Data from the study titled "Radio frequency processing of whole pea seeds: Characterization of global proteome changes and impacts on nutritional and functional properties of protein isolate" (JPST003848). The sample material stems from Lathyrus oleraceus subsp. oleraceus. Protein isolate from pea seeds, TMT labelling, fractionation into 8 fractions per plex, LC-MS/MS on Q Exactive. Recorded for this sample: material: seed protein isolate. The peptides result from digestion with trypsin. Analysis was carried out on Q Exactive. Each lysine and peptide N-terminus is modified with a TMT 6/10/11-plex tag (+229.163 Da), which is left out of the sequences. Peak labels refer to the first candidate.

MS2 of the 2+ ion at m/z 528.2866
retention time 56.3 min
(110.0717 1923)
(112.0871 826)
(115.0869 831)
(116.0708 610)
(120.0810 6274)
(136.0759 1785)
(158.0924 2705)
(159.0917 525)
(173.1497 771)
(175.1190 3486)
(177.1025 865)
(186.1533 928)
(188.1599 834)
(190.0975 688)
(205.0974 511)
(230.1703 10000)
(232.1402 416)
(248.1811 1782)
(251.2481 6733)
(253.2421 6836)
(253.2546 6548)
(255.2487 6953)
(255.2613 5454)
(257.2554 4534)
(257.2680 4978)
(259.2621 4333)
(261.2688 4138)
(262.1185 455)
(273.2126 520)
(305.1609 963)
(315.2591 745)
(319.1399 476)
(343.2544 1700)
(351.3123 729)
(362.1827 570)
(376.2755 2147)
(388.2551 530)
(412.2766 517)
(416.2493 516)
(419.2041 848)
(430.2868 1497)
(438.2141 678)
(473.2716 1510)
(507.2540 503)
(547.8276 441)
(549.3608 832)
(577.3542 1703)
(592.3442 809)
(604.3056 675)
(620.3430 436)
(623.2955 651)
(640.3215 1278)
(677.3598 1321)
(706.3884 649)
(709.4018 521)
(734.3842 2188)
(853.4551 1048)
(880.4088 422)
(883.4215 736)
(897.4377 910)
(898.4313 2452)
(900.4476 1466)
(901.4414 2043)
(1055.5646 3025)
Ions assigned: 112.0871 = Imm-R-NH3, 120.0810 = Imm-F, 158.0924 = y1-NH3+, 159.0917 = Imm-W, 175.1190 = y1+, 230.1703 = whole tag, 305.1609 = y2-NH3+, 362.1827 = y3-NH3+, 388.2551 = a1+, 416.2493 = b1+, 419.2041 = y4-NH3+, 473.2716 = b2+, 592.3442 = a3+, 620.3430 = b3+, 623.2955 = y6-NH3+, 640.3215 = y6+, 677.3598 = b4+, 706.3884 = a5+, 734.3842 = b5+, 1055.5646 = prec+
Proposed peptide: WGFGGFR
Estimated confidence: very strong, 99%
Modifications: only the fixed ones; Formula: C49[13C]4H71N12[15N]O10; Monoisotopic mass: 1054.5551 Da; Explained intensity: 31%; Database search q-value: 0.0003; From protein: Glycine-rich protein (KIW84_020940, A0A9D5B8M5); Position in protein: 57-63; Organism: Pisum sativum; Observed mass: 1054.559 Da